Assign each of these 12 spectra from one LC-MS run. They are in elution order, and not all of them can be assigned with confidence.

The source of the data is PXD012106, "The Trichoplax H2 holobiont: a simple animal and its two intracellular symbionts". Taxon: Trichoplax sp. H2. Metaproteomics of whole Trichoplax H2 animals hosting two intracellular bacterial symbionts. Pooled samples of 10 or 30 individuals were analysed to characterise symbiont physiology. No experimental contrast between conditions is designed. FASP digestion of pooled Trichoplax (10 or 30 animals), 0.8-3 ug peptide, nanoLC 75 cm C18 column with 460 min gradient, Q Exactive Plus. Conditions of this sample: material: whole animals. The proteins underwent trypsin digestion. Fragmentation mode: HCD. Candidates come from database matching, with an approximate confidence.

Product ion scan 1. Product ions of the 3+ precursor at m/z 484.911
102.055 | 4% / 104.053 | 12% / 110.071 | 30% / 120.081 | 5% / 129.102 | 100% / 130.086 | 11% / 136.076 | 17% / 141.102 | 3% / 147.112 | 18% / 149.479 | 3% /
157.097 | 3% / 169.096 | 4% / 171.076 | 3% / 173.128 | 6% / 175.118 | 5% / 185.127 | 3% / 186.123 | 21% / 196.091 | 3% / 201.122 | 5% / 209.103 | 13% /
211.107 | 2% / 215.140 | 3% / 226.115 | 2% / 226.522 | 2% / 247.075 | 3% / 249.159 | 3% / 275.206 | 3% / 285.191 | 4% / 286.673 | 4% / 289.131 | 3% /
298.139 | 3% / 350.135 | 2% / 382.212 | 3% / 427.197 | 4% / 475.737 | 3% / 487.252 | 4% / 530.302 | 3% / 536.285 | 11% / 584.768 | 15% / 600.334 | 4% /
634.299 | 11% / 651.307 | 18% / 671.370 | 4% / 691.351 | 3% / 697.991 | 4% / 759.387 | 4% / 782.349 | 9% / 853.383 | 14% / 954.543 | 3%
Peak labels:
147.112 → y1 +K
275.206 → y2 +K
536.285 → y4 +TC[Carbamidomethyl]
651.307 → y5 +D
782.349 → y6 +M
853.383 → y7 +A
427.197 → y7²⁺
584.768 → y10²⁺ +N[Deamidated]SI
634.299 → y11²⁺ +V
186.123 → b2 +GK
285.191 → b3 +V
487.252 → b5 +N[Deamidated]S
600.334 → b6 +I
671.370 → b7 +A
129.102 → y1-H2O
130.086 → y1-NH3
169.096 → b2-NH3
382.212 → b4-H2O
173.128 → int(SI-CO)
185.127 → int(IA)
201.122 → int(SI)
247.075 → int(MD)
289.131 → int(C[Carbamidomethyl]K)
104.053 → imm. M
Peptide: GKVN[Deamidated]SIAMDTC[Carbamidomethyl]KK
Confidence: 0.95
Alternative assignments: n/a
Mods: deamidation on N4 and carbamidomethylation on C11
Formula: C59H105N17O21S2
Backbone bonds with an ion: 9 of 12
Neutral mass: 1451.711 Da

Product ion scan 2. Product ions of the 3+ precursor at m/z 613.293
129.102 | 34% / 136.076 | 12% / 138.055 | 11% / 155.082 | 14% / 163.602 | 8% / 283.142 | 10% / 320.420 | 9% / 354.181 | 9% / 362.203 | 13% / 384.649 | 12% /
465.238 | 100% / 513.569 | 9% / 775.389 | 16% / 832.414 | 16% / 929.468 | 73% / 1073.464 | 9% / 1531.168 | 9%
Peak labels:
362.203 → y4
775.389 → y8
832.414 → y9 +G
929.468 → y10 +P
465.238 → y10²⁺
129.102 → y1-H2O
155.082 → int(PG)
Peptide: IHDNQETAPGAQVN[Deamidated]GSAK
Confidence: 0.60
Alternative assignments: n/a
Neutral mass: 1836.857 Da

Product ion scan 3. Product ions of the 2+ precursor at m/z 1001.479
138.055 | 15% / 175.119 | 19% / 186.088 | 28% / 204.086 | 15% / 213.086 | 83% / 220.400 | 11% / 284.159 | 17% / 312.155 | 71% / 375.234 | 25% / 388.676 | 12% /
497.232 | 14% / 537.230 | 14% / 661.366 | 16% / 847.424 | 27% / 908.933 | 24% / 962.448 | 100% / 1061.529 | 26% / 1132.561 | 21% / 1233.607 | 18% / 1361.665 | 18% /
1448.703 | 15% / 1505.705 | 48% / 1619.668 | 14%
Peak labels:
175.119 → y1 +R
375.234 → y3 +SI
847.424 → y7
962.448 → y8 +N[Deamidated]
1061.529 → y9 +V
1132.561 → y10 +A
1233.607 → y11 +T
1361.665 → y13 +GA
1448.703 → y14 +S
1505.705 → y15 +G
908.933 → y18²⁺ +PDV
186.088 → b2 +AN
497.232 → b5 +PDV
537.230 → b6-NH3
213.086 → int(PD)
312.155 → int(PDV)
Peptide: ANPDVGSGATAVN[Deamidated]QSQESIR
Confidence: 0.98
Alternative assignments: n/a
Mods: deamidation on N13
Formula: C80H132N26O34
Backbone bonds with an ion: 11 of 19
Neutral mass: 2000.943 Da

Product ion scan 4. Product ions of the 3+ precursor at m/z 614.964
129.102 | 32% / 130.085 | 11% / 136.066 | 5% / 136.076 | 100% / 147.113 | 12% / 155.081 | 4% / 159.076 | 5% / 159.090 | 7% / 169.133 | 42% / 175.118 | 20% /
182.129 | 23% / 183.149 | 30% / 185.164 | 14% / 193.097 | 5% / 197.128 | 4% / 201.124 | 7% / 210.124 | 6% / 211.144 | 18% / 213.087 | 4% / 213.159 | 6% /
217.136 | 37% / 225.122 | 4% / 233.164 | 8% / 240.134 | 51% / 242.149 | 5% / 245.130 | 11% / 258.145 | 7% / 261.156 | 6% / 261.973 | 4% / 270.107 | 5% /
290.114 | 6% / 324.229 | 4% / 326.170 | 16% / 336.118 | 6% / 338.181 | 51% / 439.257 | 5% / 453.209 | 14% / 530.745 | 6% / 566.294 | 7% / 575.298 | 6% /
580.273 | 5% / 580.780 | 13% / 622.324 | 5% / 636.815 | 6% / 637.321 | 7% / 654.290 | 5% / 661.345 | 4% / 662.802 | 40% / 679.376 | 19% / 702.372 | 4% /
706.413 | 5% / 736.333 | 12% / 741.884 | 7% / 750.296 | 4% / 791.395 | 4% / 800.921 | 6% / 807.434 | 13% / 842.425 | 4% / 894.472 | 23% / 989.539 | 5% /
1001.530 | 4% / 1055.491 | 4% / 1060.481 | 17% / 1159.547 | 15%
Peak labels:
147.113 → y1 +K
261.156 → y2 +N
575.298 → y4 +QW
1055.491 → y8
662.802 → y11²⁺ +PGD
736.333 → y12²⁺ +F
159.076 → b2 +GT
258.145 → b3 +V
129.102 → y1-H2O
130.085 → y1-NH3
654.290 → y11-NH3²⁺
240.134 → b3-H2O
270.107 → int(PGD)
159.090 → imm. W
Peptide: GTVLFPGDDHLDQWNK selected as M+1
Confidence: 0.99
Alternative assignments: n/a
Mods: none
Formula: C83H120N22O26
Backbone bonds with an ion: 8 of 15
Neutral mass: 1841.870 Da (M+1 peak)

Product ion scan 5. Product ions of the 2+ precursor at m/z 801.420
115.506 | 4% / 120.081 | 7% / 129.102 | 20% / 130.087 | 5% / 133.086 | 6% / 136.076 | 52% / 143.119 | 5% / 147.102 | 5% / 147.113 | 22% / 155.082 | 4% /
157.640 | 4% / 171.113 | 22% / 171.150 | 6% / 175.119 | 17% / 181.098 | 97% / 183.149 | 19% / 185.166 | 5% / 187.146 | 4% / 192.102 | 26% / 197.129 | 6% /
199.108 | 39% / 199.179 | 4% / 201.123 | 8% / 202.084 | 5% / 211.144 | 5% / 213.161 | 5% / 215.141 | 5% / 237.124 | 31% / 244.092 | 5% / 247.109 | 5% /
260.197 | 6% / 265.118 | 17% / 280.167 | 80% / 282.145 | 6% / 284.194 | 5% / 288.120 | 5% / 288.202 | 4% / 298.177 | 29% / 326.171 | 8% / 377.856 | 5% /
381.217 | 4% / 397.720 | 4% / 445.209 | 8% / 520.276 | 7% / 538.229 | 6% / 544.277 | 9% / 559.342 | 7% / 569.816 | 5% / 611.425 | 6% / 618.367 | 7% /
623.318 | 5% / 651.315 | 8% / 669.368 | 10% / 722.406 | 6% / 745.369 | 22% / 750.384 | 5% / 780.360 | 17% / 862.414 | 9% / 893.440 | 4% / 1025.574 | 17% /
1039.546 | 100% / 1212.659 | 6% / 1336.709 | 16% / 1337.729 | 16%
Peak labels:
147.113 → y1 +K
260.197 → y2 +I
559.342 → y5 +GIE
722.406 → y6 +Y
1039.546 → y9 +PGY
520.276 → y9²⁺
569.816 → y10²⁺ +V
1336.709 → y12 +PT
265.118 → b2 +YT
129.102 → y1-H2O
130.087 → y1-NH3
247.109 → b2-H2O
445.209 → b4-H2O
544.277 → b5-H2O
237.124 → a2
280.167 → int(PTV-H2O)
298.177 → int(PTV)
538.229 → int(PGYYG)
651.315 → int(PGYYGI)
136.076 → imm. Y
Peptide: YTPTVPGYYGIEIK selected as M+1
Confidence: 0.99
Alternative assignments: n/a
Mods: none
Formula: C77H113N15O22
Backbone bonds with an ion: 7 of 13
Neutral mass: 1600.825 Da (M+1 peak)

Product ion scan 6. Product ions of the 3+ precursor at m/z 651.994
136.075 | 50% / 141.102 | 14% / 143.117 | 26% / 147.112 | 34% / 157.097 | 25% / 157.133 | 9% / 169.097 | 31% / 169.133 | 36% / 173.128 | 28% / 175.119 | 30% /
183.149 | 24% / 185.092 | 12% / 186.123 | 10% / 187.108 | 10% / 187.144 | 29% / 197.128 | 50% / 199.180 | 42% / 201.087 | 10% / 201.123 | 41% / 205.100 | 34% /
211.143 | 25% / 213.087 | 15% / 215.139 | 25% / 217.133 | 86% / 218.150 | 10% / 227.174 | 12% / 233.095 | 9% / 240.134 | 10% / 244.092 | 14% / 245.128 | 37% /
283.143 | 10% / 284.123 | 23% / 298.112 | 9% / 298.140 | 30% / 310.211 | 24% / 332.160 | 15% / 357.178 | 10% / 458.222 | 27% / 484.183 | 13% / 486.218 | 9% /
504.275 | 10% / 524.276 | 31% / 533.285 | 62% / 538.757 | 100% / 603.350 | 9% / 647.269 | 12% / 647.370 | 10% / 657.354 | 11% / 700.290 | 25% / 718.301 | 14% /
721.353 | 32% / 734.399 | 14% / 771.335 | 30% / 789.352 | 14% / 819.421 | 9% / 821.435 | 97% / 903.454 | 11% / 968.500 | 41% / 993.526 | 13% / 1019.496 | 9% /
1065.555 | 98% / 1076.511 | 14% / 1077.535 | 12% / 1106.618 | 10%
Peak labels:
147.112 → y1 +K
218.150 → y2 +A
647.370 → y7
734.399 → y8 +S
821.435 → y9 +S
968.500 → y10 +F
1065.555 → y11 +P
533.285 → y11²⁺
233.095 → b2 +TM
647.269 → b6
718.301 → b7 +A
789.352 → b8 +A
201.123 → y2-NH3
524.276 → y11-H2O²⁺
700.290 → b7-H2O
771.335 → b8-H2O
205.100 → a2
332.160 → int(PFS)
357.178 → int(DVAA)
Peptide: TMAEDVAAVPFSSGTTGLAK selected as M+1
Confidence: 0.99
Alternative assignments: n/a
Mods: none
Formula: C84H137N21O30S
Backbone bonds with an ion: 11 of 19
Neutral mass: 1952.960 Da (M+1 peak)

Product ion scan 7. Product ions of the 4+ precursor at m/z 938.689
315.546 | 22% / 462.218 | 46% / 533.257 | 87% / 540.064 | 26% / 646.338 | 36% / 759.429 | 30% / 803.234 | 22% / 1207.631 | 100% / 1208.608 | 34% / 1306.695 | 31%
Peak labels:
462.218 → y4
533.257 → y5 +A
646.338 → y6 +L
759.429 → y7 +L
Peptide: KTQTFFDEVENNQITADQPNNDDQQALLAEEGK selected as M+1
Confidence: 0.35
Alternative assignments: n/a
Neutral mass: 3750.727 Da (M+1 peak)

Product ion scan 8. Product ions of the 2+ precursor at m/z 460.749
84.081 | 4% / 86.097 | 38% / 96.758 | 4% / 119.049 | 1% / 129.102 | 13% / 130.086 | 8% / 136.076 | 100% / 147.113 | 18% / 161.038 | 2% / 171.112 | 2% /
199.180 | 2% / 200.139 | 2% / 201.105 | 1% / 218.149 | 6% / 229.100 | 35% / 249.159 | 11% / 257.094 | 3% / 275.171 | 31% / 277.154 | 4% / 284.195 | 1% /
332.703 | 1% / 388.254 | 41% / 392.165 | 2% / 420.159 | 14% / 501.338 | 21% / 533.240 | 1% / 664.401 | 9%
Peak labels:
147.113 → y1 +K
218.149 → y2 +A
275.171 → y3 +G
388.254 → y4 +L
501.338 → y5 +L
664.401 → y6 +Y
332.703 → y6²⁺
257.094 → b2 +C[Pyro-carbamidomethyl]L
420.159 → b3 +Y
533.240 → b4 +L
129.102 → y1-H2O
130.086 → y1-NH3
200.139 → y2-H2O
229.100 → a2
392.165 → a3
171.112 → int(LG)
249.159 → int(LY-CO)
277.154 → int(LY)
284.195 → int(LLG)
84.081 → imm. K-NH3
86.097 → imm. L/I
136.076 → imm. Y
Peptide: C[Pyro-carbamidomethyl]LYLLGAK
Confidence: 0.75
Alternative assignments: n/a
Neutral mass: 919.483 Da

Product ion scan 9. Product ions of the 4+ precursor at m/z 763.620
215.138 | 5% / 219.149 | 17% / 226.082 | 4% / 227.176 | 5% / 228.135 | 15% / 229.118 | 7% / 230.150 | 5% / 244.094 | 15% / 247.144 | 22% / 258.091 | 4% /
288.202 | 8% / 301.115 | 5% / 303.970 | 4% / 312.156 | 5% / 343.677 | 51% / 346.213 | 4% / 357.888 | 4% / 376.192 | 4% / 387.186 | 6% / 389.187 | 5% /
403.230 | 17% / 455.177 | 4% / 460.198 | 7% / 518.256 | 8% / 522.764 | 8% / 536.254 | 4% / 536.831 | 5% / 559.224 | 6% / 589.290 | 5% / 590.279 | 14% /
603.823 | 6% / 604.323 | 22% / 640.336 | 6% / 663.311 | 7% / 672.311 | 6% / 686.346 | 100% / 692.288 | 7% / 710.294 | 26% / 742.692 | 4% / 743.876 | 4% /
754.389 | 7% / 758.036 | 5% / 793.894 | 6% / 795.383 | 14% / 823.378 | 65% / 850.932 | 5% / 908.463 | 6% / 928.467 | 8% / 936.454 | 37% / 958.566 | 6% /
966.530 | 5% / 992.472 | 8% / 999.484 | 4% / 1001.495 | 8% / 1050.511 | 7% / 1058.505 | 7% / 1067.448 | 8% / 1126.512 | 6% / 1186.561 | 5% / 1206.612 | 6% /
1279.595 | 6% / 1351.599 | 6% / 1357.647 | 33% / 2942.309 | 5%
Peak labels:
403.230 → y3 +IDR
518.256 → y4 +D
589.290 → y5 +A
686.346 → y6 +P
343.677 → y6²⁺
928.467 → y8 +EI
1357.647 → y12
793.894 → y14²⁺ +TK
460.198 → b4
710.294 → b6 +YS
823.378 → b7 +I
936.454 → b8 +I
1050.511 → b9 +N
590.279 → b10²⁺ +E
1351.599 → b12 +GD
1126.512 → b20²⁺
992.472 → y18-NH3²⁺
692.288 → b6-H2O
795.383 → a7
908.463 → a8
215.138 → int(LT)
226.082 → int(NE-H2O)
227.176 → int(II)
228.135 → int(IN)
229.118 → int(DL)
230.150 → int(TK)
244.094 → int(NE)
258.091 → int(PC[Carbamidomethyl])
301.115 → int(NEG)
387.186 → int(GDLT)
Peptide: GRMDYSIINEGDLTKPC[Carbamidomethyl]TAEIPADIDR selected as M+1
Confidence: 0.99
Alternative assignments: n/a
Mods: carbamidomethylation on C17
Formula: C128H208N36O46S2
Backbone bonds with an ion: 15 of 26
Neutral mass: 3050.451 Da (M+1 peak)

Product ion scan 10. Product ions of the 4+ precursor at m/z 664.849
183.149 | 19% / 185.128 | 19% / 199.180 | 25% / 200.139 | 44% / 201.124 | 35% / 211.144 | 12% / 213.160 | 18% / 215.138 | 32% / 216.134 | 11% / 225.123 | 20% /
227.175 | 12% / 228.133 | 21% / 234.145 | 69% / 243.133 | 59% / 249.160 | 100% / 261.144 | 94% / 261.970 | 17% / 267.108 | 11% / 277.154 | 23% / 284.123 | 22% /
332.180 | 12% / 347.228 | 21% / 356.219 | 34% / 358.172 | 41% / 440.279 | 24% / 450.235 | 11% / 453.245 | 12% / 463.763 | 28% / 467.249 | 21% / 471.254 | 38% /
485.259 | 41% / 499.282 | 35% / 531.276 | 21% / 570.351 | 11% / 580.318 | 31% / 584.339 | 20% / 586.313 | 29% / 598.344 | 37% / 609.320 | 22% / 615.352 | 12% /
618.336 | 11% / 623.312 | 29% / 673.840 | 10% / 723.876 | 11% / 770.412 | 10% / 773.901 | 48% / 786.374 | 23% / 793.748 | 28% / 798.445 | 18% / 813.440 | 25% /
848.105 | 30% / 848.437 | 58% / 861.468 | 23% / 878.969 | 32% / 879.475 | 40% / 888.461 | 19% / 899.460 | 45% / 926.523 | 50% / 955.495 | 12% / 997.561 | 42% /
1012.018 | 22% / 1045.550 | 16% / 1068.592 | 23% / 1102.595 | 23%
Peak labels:
234.145 → y2 +SK
347.228 → y3 +I
861.468 → y8
609.320 → y11²⁺ +ENI
673.840 → y12²⁺ +E
773.901 → y14²⁺ +TV
878.969 → y16²⁺ +PL
586.313 → y16³⁺
1012.018 → y18²⁺ +HE
793.748 → y21³⁺ +DKL
848.105 → y22³⁺ +Y
277.154 → b2 +IY
770.412 → b6
899.460 → b7 +E
450.235 → b7²⁺
216.134 → y2-H2O
215.138 → y4-NH3²⁺
615.352 → b5-H2O
249.160 → a2
471.254 → int(NIDK)
848.437 → y22³⁺ iso1
879.475 → y16²⁺ iso1
Peptide: IYDKLHEPLTVEENIDKGDVISK selected as M+1
Confidence: 0.90
Alternative assignments: n/a
Mods: none
Formula: C118H191N29O40
Backbone bonds with an ion: 11 of 22
Neutral mass: 2655.367 Da (M+1 peak)

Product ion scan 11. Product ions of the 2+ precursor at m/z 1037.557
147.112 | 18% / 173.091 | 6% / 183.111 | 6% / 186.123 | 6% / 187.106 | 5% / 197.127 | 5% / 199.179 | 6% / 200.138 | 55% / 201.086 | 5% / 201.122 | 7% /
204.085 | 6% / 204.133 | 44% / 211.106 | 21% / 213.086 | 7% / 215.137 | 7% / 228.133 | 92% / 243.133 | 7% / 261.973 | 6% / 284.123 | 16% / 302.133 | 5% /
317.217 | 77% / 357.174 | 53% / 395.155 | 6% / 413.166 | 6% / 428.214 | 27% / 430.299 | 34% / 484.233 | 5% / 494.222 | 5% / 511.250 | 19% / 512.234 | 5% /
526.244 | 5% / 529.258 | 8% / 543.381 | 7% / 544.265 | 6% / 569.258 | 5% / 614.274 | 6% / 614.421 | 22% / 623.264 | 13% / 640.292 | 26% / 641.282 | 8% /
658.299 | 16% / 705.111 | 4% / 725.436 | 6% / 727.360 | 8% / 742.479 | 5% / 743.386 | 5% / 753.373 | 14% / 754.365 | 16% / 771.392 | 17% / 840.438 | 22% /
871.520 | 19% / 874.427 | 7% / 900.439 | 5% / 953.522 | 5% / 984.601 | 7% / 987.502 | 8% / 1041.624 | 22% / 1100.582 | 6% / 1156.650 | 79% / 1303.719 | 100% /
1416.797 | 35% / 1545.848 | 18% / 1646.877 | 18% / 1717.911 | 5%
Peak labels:
147.112 → y1 +K
204.133 → y2 +G
317.217 → y3 +L
430.299 → y4 +I
543.381 → y5 +L
614.421 → y6 +A
742.479 → y7 +Q
871.520 → y8 +E
984.601 → y9 +I
1041.624 → y10 +G
1156.650 → y11 +N[Deamidated]
1303.719 → y12 +F
1416.797 → y13 +L
1545.848 → y14 +E
1646.877 → y15 +T
1717.911 → y16 +A
228.133 → b2 +NL
357.174 → b3 +E
428.214 → b4 +A
529.258 → b5 +T
658.299 → b6 +E
771.392 → b7 +L
186.123 → y2-H2O
187.106 → y2-NH3
211.106 → b2-NH3
511.250 → b5-H2O
512.234 → b5-NH3
640.292 → b6-H2O
753.373 → b7-H2O
754.365 → b7-NH3
900.439 → b8-H2O
200.138 → a2
743.386 → a7
173.091 → int(AT)
201.086 → int(EA)
215.137 → int(LE-CO)
243.133 → int(LE)
284.123 → int(EAT-H2O)
302.133 → int(EAT)
Peptide: NLEATELFN[Deamidated]GIEQALILGK
Confidence: 0.99
Alternative assignments: n/a
Mods: deamidation on N9
Formula: C93H152N22O31
Backbone bonds with an ion: 17 of 18
Neutral mass: 2073.099 Da

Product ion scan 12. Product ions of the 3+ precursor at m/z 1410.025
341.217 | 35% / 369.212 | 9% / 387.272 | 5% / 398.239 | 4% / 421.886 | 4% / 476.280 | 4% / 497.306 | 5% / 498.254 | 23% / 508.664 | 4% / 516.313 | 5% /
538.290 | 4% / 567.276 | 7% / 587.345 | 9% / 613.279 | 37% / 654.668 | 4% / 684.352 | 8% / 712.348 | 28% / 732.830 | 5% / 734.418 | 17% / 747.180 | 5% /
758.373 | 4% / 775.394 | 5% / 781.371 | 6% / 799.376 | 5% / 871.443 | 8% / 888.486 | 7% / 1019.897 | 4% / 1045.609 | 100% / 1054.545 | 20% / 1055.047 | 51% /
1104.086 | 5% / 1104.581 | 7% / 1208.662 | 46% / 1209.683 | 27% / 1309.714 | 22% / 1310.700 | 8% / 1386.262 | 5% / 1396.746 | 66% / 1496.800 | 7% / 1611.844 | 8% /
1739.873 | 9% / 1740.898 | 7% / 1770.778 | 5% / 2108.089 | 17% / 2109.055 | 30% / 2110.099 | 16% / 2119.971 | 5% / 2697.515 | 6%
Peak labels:
387.272 → y3 +LVR
516.313 → y4 +E
587.345 → y5 +A
734.418 → y6 +F
1045.609 → y9 +PTL
1208.662 → y10 +Y
1309.714 → y11 +T
1396.746 → y12 +S
1739.873 → y15 +EDV
2108.089 → y19
1054.545 → y19²⁺
1104.086 → y20²⁺ +V
341.217 → b3 +NLI
398.239 → b4 +G
497.306 → b5 +V
775.394 → b7 +DY
888.486 → b8 +I
758.373 → b7-NH3
871.443 → b8-NH3
369.212 → int(PTGL)
498.254 → int(PTGLE)
613.279 → int(PTGLED)
1055.047 → y19²⁺ iso1
1104.581 → y20²⁺ iso1
Peptide: NLIGVDYIGM[Oxidation]GADYDGVSYVPTGLEDVSTYPTLFAELVR selected as M+2
Confidence: 0.90
Alternative assignments: n/a
Mods: oxidation on M10
Formula: C191H289N43O63S
Backbone bonds with an ion: 16 of 38
Neutral mass: 4227.053 Da (M+2 peak)